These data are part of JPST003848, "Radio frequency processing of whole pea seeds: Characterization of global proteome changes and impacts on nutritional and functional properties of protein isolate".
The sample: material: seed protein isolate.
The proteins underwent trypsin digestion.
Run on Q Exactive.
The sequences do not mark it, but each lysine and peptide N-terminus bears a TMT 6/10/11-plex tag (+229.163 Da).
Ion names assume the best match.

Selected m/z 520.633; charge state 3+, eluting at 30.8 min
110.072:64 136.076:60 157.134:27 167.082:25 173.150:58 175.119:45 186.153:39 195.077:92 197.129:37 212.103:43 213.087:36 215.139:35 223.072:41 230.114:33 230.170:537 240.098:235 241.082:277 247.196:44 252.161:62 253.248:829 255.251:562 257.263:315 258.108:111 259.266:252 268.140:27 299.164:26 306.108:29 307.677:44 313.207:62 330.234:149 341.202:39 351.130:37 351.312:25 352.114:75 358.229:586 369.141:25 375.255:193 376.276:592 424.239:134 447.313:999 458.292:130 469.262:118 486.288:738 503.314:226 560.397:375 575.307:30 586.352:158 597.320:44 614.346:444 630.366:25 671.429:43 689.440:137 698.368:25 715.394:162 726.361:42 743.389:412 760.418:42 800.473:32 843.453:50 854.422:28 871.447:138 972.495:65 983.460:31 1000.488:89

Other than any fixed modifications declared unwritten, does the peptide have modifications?
No reportable modification.

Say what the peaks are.
376.28 -> y_1 +K, 447.31 -> y_2 +A, 560.40 -> y_3 +L, 689.44 -> y_4 +E, 358.23 -> b_1 +Q, 486.29 -> b_2 +Q, 614.35 -> b_3 +Q, 743.39 -> b_4 +E, 871.45 -> b_5 +Q, 1000.49 -> b_6 +E, 671.43 -> y_4-H2O, 800.47 -> y_5-NH3, 469.26 -> b_2-NH3, 597.32 -> b_3-NH3, 726.36 -> b_4-NH3, 854.42 -> b_5-NH3, 983.46 -> b_6-NH3, 330.23 -> a_1, 458.29 -> a_2, 586.35 -> a_3, 715.39 -> a_4, 843.45 -> a_5, 972.50 -> a_6, 230.11 -> internal QE-CO, 240.10 -> internal QE-H2O, 258.11 -> internal QE, 230.17 -> cleaved tag

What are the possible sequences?
QQQEQELAK - very strong

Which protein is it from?
PCI domain-containing protein (KIW84_060041, A0A9D4W097, Pisum sativum), residues 472 to 480 (shared; other genes: 1).

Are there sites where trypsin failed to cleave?
No site was missed.

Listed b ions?
b1, b2, b3, b4, b5 and b6.

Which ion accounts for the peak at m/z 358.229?
m/z 358.229 is b_1: the first residue (Q), charge 1+.